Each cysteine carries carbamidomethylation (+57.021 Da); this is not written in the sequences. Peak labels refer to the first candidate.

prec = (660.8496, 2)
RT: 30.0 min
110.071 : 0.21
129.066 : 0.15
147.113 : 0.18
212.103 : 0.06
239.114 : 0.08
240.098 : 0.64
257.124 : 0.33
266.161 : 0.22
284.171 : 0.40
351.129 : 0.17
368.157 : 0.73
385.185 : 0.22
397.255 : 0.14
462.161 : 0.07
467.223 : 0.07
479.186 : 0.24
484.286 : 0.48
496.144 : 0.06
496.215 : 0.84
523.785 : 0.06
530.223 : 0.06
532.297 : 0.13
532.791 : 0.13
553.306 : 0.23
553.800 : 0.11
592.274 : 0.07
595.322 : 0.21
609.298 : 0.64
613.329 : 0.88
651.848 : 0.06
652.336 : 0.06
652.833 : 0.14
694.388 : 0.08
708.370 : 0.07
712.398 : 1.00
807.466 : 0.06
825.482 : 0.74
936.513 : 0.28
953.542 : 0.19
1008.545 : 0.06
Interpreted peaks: {"y1 +K": 147.113, "y2 +H": 284.171, "y3 +L": 397.255, "y4 +S": 484.286, "y5 +E": 613.329, "y6 +V": 712.398, "y7 +L": 825.482, "y8 +Q": 953.542, "b2 +[Gln->pyro-Glu]-QQ": 240.098, "b3 +Q": 368.157, "b4 +Q": 496.215, "b5 +L": 609.298, "b6 +V": 708.370, "y2-H2O": 266.161, "y5-H2O": 595.322, "y6-H2O": 694.388, "y7-H2O": 807.466, "y8-NH3": 936.513, "y9-H2O 2+": 532.297, "y9-NH3 2+": 532.791, "b3-NH3": 351.129, "b4-NH3": 479.186, "b5-NH3": 592.274, "a2": 212.103, "prec-H2O 2+": 651.848, "prec-NH3 2+": 652.336, "int. QQ": 257.124, "int. QQQ": 385.185, "int. ESLH": 467.223, "immonium H": 110.071}
Best match: [Gln->pyro-Glu]-QQQQLVESLHK, probability 99%
Formula: C57H93N17O19
Calculated monoisotopic mass: 1319.6834 Da
Precursor mass error: +1.0 ppm
Protein match: Nucleoporin p54 (NUP54, Q7Z3B4)
Measured neutral mass: 1319.685 Da
Residues the ladder does not order: Q1-Q2

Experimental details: Organism of origin: Homo sapiens. Fragmentation by HCD.